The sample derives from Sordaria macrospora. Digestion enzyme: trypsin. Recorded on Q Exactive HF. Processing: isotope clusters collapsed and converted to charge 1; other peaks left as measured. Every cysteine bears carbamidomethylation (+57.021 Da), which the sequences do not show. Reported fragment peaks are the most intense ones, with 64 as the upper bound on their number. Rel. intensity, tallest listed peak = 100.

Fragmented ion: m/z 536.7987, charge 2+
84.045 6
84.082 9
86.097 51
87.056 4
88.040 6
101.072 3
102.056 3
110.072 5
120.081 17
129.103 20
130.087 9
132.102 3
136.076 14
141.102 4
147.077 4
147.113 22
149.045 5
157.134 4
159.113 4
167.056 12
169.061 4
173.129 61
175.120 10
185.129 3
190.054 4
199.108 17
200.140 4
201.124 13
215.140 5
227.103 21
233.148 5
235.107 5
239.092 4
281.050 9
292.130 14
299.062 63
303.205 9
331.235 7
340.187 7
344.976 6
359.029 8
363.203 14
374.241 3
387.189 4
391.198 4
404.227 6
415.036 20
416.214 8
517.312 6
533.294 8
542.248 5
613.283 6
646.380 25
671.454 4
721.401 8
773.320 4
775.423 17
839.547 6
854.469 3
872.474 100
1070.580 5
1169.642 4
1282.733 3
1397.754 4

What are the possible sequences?
SIPELSDALK (0.99)

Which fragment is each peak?
immonium E-H2O	84.045
immonium K-NH3	84.082
immonium L/I	86.097
immonium D	88.040
immonium E	102.056
y1-H2O	129.103
y1-NH3	130.087
y1	147.113
AL-CO internal	157.134
a2	173.129
AL internal	185.129
PE-CO internal	199.108
b2	201.124
PE internal	227.103
y3	331.235
IPE internal	340.187
LSDA internal	387.189
y5	533.294
PELSD internal	542.248
PELSDA internal	613.283
y6	646.380
y7	775.423
y8-H2O	854.469
y8	872.474

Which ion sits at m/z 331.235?
The peak at m/z 331.235 comes from y3, that is, the last 3 residues (ALK), charge 1+.

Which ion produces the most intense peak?
m/z 872.474 = y8; the last 8 residues (PELSDALK), charge 1+.

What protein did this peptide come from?
Ubiquitin carboxyl-terminal hydrolase (SMACR_06800, A0A8S8ZPZ3), residues 129 to 138.